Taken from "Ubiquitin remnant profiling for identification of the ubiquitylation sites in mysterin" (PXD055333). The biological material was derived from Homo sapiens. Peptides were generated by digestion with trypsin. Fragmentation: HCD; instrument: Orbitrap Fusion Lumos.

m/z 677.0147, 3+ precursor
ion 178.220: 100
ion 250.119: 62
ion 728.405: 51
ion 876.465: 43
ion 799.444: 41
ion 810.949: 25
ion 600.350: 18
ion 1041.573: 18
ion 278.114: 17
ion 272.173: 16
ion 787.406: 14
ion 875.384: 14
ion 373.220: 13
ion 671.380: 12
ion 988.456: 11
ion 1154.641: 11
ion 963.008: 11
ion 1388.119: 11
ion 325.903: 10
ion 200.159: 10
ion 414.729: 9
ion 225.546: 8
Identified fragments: 272.173 [y2] | 373.220 [y3] | 600.350 [y5] | 671.380 [y6] | 728.405 [y7] | 799.444 [y8] | 1041.573 [y9] | 1154.641 [y10] | 810.949 [y14^2] | 876.465 [y15^2] | 278.114 [b2] | 875.384 [b7] | 988.456 [b8] | 250.119 [a2]
First choice: NYMSEHLLK[GG]AGANITPR [0.99]
Chemical formula: C87H141N27O27S
Precursor error: +0.6 ppm
Species: Homo sapiens
Neutral mass: 2028.022 Da
Order taken from the database: N1-Y2, S4-L7, N13-I14, P16-R17